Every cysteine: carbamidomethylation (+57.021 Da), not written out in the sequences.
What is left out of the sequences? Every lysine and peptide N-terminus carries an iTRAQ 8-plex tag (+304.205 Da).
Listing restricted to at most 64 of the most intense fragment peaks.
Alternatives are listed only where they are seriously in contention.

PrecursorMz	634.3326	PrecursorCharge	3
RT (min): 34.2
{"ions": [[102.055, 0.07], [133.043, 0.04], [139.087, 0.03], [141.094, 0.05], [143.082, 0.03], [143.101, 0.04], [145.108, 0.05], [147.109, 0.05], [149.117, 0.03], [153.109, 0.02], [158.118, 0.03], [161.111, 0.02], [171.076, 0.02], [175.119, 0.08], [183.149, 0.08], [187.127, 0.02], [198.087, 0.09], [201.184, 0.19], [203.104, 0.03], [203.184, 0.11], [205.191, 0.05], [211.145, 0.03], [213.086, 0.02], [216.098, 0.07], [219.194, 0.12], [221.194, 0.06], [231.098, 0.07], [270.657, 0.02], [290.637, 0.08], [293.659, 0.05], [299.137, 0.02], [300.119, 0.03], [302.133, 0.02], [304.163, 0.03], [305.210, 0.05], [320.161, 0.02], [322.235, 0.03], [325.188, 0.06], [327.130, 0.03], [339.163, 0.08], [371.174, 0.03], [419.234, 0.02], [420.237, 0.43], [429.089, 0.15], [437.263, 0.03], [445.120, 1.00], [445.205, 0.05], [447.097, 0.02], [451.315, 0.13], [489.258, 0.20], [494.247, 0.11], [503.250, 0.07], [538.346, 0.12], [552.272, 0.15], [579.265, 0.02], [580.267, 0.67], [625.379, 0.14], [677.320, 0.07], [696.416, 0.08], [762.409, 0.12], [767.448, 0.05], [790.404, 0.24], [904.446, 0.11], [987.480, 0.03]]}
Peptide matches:
1. DCPLNTEAASSK (very strong, 99%)
PTMs: only the fixed ones
Share of listed intensity explained: 43%
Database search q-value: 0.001
From protein: AP-1 complex subunit beta-1 (Ap1b1, P52303)
Protein positions: 868-879
Observed mass: 1899.976 Da
Annotated peaks: 102.055 -> immonium E, 133.043 -> immonium C(cam), 302.133 -> int TEA, 305.210 -> intact tag, 325.188 -> int PLN, 371.174 -> int CPL, 420.237 -> b(1), 451.315 -> y(1), 538.346 -> y(2), 552.272 -> a(2), 580.267 -> b(2), 625.379 -> y(3), 677.320 -> b(3), 696.416 -> y(4), 762.409 -> a(4), 767.448 -> y(5), 790.404 -> b(4), 904.446 -> b(5), 987.480 -> b(6)-H2O

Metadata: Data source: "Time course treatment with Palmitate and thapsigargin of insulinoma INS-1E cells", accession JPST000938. The sample comes from Rattus rattus. Rat INS-1E insulinoma cells were treated with palmitate or thapsigargin over a time course (0, 4, 16, 24 h) in biological duplicate, each set labelled with iTRAQ 8-plex. The study maps the beta-cell proteome response to lipotoxicity and ER stress. Recorded for this sample: material: INS-1E insulinoma cells; strain: INS-1E. Enzyme: trypsin. Instrument: LTQ Orbitrap Velos, HCD.